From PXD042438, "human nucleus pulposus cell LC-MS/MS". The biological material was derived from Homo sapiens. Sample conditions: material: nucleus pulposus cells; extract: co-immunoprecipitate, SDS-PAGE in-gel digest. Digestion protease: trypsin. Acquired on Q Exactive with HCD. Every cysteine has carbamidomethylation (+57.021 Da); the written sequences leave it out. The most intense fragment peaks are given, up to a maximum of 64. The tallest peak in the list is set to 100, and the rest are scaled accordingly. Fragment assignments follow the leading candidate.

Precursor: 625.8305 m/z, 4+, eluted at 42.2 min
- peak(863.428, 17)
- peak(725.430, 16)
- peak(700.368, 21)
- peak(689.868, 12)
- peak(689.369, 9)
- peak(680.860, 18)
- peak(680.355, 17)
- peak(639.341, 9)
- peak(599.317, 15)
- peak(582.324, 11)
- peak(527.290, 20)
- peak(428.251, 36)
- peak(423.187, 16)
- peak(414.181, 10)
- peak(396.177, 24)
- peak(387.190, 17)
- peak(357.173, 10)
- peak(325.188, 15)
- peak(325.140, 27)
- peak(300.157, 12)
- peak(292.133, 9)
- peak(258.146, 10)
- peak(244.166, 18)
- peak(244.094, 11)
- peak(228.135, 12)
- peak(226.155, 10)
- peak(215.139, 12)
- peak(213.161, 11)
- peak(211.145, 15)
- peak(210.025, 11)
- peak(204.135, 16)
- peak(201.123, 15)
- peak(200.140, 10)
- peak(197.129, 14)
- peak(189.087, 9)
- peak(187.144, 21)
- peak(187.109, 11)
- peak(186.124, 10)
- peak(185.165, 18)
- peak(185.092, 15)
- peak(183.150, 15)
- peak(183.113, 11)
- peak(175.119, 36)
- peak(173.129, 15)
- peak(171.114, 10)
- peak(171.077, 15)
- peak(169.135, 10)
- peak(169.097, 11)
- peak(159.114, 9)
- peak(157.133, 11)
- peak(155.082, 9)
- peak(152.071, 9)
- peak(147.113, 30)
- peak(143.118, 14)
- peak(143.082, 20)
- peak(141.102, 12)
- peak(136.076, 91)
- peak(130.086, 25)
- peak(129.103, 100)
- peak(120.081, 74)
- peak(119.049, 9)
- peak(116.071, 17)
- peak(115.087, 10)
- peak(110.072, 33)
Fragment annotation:
147.113  y1
428.251  y4
599.317  y6
300.157  y6 2+
700.368  y7
863.428  y8
527.290  b5
725.430  b7
689.369  b14 2+
129.103  y1-H2O
130.086  y1-NH3
680.355  b14-H2O 2+
680.860  b14-NH3 2+
110.072  Imm-H
120.081  Imm-F
136.076  Imm-Y
689.868  b14 2+ isotope
First choice: VRGVDVVVGGHSNTFLYTGNPPSK - 0.90
PTMs: none
Molecular formula: C111H174N32O34
Precursor mass error: +2.3 ppm
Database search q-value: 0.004
Taxon: Homo sapiens
Neutral mass: 2499.293 Da
Residues the ladder does not order: V1-D5, V8-T14, F15-L16, G19-N20, P21-S23